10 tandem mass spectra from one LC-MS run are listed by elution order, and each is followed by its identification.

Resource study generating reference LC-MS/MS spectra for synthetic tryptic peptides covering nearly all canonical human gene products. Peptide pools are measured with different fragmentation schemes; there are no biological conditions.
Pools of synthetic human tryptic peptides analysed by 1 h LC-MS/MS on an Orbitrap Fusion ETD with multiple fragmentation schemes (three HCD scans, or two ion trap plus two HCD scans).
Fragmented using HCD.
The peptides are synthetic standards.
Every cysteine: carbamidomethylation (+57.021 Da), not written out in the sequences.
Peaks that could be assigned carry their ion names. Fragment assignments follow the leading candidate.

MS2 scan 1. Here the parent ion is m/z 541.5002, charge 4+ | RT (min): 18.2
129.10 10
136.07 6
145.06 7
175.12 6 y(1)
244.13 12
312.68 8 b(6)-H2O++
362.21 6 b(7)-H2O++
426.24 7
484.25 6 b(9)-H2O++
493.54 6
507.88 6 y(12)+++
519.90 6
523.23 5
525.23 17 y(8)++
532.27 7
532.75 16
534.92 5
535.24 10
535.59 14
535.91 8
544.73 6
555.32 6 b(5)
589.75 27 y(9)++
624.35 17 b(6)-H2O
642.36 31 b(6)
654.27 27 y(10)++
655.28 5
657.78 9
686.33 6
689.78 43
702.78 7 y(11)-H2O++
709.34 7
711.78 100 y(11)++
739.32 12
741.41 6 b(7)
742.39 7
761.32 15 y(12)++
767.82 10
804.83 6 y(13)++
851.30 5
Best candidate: LRPSTSVDEEDEESERER (high, 90%)
Modifications: none; Bonds covered: 7 of 17; Measured neutral mass: 2161.972 Da

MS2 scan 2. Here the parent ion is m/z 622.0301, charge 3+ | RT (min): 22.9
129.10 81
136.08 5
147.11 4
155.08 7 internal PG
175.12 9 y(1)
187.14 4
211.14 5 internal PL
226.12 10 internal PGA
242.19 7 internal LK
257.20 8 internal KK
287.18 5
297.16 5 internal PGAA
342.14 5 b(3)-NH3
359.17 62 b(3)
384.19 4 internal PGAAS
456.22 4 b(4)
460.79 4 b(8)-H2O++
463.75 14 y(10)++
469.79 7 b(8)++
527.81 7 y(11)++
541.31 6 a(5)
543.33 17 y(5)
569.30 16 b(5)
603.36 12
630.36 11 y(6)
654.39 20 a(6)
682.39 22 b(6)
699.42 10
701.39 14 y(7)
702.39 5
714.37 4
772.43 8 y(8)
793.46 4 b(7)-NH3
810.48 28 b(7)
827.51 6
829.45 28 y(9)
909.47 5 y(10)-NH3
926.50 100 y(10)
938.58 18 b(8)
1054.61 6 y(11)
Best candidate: RSDPLLKKPGAASPLASR (very high, 99%)
Modifications: none; Bonds covered: 12 of 17; Measured neutral mass: 1863.068 Da

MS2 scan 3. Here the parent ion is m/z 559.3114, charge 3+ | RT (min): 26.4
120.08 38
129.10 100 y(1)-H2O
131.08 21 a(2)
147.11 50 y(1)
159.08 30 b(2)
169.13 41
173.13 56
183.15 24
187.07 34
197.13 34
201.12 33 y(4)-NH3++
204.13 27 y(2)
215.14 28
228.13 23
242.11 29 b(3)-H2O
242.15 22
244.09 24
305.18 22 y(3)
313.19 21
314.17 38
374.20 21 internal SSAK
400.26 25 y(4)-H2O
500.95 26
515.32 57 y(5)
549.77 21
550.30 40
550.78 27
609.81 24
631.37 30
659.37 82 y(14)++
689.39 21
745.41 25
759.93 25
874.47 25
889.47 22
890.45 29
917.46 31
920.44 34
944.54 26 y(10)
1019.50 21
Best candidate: GTTVSSAKAGTSIPLTGK (high, 90%)
Modifications: none; Bonds covered: 7 of 17; Measured neutral mass: 1674.912 Da

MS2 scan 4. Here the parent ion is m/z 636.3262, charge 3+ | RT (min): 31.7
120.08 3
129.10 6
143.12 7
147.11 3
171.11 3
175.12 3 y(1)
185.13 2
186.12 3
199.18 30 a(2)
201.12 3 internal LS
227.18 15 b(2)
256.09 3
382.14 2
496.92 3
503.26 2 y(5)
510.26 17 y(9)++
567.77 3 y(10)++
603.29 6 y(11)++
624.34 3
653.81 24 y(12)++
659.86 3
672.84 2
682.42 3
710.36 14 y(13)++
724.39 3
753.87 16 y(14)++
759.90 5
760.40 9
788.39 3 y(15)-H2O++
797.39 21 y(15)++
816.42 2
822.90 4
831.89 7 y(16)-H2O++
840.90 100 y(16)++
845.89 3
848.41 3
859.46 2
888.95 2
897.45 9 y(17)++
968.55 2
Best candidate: LLSSSLTADCSLRSPSGR (very high, 99%)
Modifications: only the fixed ones; Bonds covered: 11 of 17; Measured neutral mass: 1905.957 Da

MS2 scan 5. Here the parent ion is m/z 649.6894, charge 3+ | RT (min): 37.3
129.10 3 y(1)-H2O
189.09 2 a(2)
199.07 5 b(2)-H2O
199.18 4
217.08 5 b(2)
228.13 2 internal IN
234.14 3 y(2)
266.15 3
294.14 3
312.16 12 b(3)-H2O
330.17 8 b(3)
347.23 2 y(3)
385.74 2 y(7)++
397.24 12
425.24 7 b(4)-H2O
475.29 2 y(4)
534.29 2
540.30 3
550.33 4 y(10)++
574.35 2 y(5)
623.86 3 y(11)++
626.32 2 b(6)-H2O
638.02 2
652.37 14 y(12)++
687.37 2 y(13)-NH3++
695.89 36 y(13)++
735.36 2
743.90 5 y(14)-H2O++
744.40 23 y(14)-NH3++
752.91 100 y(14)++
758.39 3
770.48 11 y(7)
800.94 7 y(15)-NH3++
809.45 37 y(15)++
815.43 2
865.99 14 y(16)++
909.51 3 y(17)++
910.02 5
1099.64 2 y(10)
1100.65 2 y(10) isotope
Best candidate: ESLINSGFSNKPVVQLSK (very high, 99%)
Modifications: none; Bonds covered: 13 of 17; Measured neutral mass: 1946.046 Da

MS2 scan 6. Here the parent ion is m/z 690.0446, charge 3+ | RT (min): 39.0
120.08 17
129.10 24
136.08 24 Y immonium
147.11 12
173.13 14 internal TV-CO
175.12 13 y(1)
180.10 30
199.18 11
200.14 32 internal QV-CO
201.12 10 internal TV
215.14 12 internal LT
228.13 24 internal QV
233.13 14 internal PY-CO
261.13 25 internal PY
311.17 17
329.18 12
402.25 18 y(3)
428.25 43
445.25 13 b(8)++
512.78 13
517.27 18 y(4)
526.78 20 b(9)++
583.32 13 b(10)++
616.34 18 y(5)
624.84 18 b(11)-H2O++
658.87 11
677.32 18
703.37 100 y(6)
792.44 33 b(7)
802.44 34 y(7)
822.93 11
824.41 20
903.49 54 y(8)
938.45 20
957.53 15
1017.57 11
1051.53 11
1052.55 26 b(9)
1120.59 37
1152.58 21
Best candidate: KGHQLLDPYLTVSVDQVR (very high, 99%)
Modifications: none; Bonds covered: 10 of 17; Measured neutral mass: 2067.112 Da

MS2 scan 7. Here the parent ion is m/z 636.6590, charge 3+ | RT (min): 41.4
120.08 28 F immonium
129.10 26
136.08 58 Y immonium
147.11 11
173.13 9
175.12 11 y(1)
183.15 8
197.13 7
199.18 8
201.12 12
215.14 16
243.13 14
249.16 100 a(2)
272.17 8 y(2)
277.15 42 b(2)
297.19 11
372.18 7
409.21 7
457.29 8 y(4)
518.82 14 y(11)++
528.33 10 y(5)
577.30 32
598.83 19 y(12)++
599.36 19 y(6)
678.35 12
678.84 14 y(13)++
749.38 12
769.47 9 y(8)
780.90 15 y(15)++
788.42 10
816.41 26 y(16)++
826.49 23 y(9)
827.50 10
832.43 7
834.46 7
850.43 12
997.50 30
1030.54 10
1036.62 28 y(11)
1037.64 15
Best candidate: YLAGFCCPLGGLAAGKPR (very high, 99%)
Modifications: only the fixed ones; Bonds covered: 12 of 17; Measured neutral mass: 1906.955 Da

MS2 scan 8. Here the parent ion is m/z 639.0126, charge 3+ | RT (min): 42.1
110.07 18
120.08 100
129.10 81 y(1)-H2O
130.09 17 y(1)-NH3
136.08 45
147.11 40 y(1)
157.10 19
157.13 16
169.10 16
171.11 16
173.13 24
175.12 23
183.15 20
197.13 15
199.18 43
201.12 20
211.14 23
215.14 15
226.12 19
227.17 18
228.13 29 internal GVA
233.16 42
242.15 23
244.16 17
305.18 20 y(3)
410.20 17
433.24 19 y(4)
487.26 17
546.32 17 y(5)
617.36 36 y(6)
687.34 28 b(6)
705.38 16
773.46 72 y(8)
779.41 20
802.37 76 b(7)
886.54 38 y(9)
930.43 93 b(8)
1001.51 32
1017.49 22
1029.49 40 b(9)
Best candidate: SNSRLEDQVIGVALQASK (very high, 99%)
Modifications: none; Bonds covered: 10 of 17; Measured neutral mass: 1914.016 Da

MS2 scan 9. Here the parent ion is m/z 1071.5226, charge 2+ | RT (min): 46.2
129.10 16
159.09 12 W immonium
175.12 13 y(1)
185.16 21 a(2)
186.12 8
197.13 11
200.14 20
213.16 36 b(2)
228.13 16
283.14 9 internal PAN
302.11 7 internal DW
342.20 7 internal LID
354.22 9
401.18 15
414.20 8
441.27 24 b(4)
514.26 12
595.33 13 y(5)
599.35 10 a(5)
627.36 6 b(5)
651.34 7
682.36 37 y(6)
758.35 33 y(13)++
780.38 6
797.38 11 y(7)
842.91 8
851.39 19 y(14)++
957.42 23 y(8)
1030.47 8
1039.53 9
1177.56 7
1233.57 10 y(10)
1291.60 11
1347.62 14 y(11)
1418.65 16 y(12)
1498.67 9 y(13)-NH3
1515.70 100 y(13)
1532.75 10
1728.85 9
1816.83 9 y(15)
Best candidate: VLIDWPANYLCDSPSHVR (very high, 99%)
Modifications: only the fixed ones; Bonds covered: 12 of 17; Measured neutral mass: 2141.031 Da

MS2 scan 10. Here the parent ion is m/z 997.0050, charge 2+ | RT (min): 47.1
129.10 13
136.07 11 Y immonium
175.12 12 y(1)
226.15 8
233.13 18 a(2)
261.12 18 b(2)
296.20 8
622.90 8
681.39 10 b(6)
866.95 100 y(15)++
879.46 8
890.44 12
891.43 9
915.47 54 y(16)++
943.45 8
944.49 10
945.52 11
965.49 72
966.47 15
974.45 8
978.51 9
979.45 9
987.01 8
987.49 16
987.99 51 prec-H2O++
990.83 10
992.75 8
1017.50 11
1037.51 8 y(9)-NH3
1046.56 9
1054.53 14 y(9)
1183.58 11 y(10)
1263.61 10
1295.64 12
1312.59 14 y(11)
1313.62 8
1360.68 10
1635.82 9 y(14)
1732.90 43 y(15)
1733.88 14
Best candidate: YPPPLIEEPAFNVSYTR (high, 90%)
Modifications: none; Bonds covered: 7 of 16; Measured neutral mass: 1991.995 Da